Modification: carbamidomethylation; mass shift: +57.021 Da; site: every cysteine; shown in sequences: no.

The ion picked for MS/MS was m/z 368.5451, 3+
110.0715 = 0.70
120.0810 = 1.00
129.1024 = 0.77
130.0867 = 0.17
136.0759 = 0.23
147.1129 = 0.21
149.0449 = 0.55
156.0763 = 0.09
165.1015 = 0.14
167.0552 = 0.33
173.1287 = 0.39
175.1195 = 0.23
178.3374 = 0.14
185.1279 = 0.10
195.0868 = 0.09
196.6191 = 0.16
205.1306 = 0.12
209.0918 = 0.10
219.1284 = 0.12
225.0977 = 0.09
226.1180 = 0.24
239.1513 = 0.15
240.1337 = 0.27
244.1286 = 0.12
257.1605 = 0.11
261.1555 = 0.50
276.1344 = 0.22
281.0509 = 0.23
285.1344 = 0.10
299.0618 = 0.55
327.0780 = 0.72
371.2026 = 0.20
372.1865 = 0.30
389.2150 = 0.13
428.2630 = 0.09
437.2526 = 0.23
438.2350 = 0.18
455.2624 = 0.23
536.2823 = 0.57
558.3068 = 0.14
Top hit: KQPTIFQNK (99%)
Modified residues: none
Molecular formula: C50H82N14O14
Mass error: -0.0 ppm
Matched intensity: 48%
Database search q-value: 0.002
Peak identities: 120.0810 (b2-H2O++), 129.1024 (y1-H2O), 536.2823 (y4), 261.1555 (y2), 372.1865 (y3-NH3), 240.1337 (b2-NH3), 437.2526 (b4-H2O), 455.2624 (b4), 147.1129 (y1), 371.2026 (y3-H2O), 438.2350 (b4-NH3), 130.0867 (y1-NH3), 239.1513 (b2-H2O), 389.2150 (y3), 219.1284 (b4-H2O++), 244.1286 (y2-NH3), 257.1605 (b2)

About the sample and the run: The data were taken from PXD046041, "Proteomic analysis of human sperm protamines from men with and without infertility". Species sampled: Homo sapiens. Peptides were generated by digestion with trypsin. MS instrument: Orbitrap Fusion Lumos.